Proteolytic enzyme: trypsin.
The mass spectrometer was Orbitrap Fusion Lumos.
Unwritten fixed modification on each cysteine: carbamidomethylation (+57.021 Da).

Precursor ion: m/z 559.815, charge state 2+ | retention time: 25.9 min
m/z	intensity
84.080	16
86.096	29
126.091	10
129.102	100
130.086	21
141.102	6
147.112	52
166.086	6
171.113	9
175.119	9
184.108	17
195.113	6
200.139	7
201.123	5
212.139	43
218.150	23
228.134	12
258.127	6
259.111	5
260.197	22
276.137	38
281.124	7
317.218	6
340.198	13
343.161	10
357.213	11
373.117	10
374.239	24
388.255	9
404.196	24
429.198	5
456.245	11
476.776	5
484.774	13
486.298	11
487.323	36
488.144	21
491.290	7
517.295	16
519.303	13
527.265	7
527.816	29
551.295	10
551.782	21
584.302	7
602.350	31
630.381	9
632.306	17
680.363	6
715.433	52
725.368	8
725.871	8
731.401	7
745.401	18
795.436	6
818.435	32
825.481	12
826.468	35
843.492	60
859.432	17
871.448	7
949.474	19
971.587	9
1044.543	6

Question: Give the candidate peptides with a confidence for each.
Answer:
- M[Oxidation]KQIDINIK (secure, 99%)

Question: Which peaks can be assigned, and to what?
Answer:
147.11: y1+
260.20: y2+
374.24: y3+
487.32: y4+
602.35: y5+
715.43: y6+
843.49: y7+
971.59: y8+
486.30: y8++
276.14: b2+
404.20: b3+
632.31: b5+
859.43: b7+
129.10: y1-H2O+
130.09: y1-NH3+
357.21: y3-NH3+
825.48: y7-H2O+
826.47: y7-NH3+
212.14: b2-CH4SO+
258.13: b2-H2O+
259.11: b2-NH3+
340.20: b3-CH4SO+
795.44: b7-CH4SO+
527.82: parent-CH4SO++
200.14: internal IN-CO
228.13: internal IN
343.16: internal DIN
456.25: internal IDIN
84.08: K-NH3 immonium
86.10: L/I immonium

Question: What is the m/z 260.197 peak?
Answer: The ion y2+ accounts for m/z 260.197: the last 2 residues (IK), charge 1+.

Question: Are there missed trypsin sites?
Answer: 1, on the C-terminal side of K2.

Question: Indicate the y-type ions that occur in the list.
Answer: y1, y2, y3, y4, y5, y6, y7 and y8.

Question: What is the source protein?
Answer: Cytidine deaminase (cdd, A0AAJ3RJ42), residues 15 to 23; it is shared, with other genes numbering 2.